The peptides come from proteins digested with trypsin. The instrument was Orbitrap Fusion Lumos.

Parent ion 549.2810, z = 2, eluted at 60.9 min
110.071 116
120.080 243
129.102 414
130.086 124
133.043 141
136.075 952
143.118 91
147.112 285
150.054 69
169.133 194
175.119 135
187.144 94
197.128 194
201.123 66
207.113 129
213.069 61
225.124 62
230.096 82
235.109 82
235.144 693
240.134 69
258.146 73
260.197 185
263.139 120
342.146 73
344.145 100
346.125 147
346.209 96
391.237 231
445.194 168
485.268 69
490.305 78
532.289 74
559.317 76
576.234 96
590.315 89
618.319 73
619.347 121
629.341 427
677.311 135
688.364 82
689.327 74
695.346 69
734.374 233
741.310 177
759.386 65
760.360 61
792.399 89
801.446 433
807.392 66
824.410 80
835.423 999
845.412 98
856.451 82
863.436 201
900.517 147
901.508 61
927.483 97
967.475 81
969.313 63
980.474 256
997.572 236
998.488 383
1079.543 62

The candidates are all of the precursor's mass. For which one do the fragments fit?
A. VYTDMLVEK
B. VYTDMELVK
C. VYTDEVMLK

C fits best. Matched b and y ions stand at 6 for A, 6 for B and 9 for C.

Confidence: 99%
Peak labels: {"147.112": "y1", "260.197": "y2", "391.237": "y3", "490.305": "y4", "619.347": "y5", "734.374": "y6", "835.423": "y7", "998.488": "y8", "263.139": "b2", "129.102": "y1-H2O", "130.086": "y1-NH3", "980.474": "y8-H2O", "235.144": "a2", "344.145": "int DEV", "346.125": "int TDE", "445.194": "int TDEV", "136.075": "imm(Y)"}